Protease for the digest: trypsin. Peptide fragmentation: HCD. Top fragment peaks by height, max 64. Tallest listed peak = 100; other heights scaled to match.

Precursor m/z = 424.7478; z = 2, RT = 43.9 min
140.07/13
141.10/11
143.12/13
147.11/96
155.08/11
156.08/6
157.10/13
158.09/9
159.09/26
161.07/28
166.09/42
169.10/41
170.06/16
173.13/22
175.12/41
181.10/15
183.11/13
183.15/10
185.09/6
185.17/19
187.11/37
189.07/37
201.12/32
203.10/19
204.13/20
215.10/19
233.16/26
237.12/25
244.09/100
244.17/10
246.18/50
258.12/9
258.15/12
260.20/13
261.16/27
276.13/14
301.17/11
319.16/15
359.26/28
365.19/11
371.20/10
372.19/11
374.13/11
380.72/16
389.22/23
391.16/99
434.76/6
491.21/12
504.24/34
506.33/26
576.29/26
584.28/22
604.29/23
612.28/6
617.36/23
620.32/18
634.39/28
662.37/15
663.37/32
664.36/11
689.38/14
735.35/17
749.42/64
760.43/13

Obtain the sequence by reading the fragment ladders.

Neutral mass 847.481 Da (precursor m/z 424.7478, 2+).

y series, read from the C-terminus, beginning at water plus a proton (19.018):
y1 147.11: +128.09 = K
y2 246.18: +99.07 = V
y3 359.26: +113.08 = L/I
y4 506.33: +147.07 = F
y5 634.39: +128.06 = Q
y6 749.42: +115.03 = D
Taking the last y ion from MH+ leaves 99.07 = V

Result: VDQFLVK, 847.480 Da (calculated). The ladders do not distinguish L from I.

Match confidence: 99%
Peaks accounted for: 147.11 is y1, 187.11 is a2, 215.10 is b2, 246.18 is y2, 359.26 is y3, 389.22 is internal-QFL, 391.16 is internal-DQF, 504.24 is internal-DQFL, 506.33 is y4, 617.36 is y5-NH3, 634.39 is y5, 749.42 is y6